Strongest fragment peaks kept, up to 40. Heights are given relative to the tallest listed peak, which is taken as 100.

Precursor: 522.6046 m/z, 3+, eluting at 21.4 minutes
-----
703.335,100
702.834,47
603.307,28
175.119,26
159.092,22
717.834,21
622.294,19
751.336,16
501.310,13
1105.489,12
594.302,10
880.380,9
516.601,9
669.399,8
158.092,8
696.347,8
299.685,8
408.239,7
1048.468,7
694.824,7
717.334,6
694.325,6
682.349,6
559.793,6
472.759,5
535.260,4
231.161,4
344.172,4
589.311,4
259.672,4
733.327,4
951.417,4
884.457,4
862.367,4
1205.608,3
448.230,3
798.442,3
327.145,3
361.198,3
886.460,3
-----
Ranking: {"(tmtpro)-RGPAEESSSWR": "almost certain"}
Mods: a TMTpro tag on the N-terminus
Elemental formula: C60[13C]7H105N19[15N]2O22
Cleavages seen: 10 of 10
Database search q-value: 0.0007
Protein match: Eukaryotic translation initiation factor 3 subunit A (Eif3a, P23116)
Residues: 1211-1221
Observed mass: 1564.792 Da
Residues the ladder does not order: none
Fragment assignments: y1 (175.119), y2 (361.198), y3 (448.230), y4 (535.260), y5 (622.294), y6 (751.336), y7 (880.380), y8 (951.417), y9 (1048.468), y10 (1105.489), b1^2 (231.161), b2^2 (259.672), b5^2 (408.239), b6^2 (472.759), b8^2 (559.793), b9 (1205.608), b9^2 (603.307), b10^2 (696.347), y1-17 (158.092), y2-17 (344.172), y6-18 (733.327), y7-18 (862.367), b2-17 (501.310), b3-17^2 (299.685), b4-17 (669.399), b5-17 (798.442), b9-18^2 (594.302), precursor-18^3 (516.601), immonium W (159.092)

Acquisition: The biological material was derived from Mus musculus. Sample conditions: extract: streptavidin-enriched biotinylated proteins; fraction: fraction 11. Protein cleavage by trypsin. The data were collected using HCD fragmentation.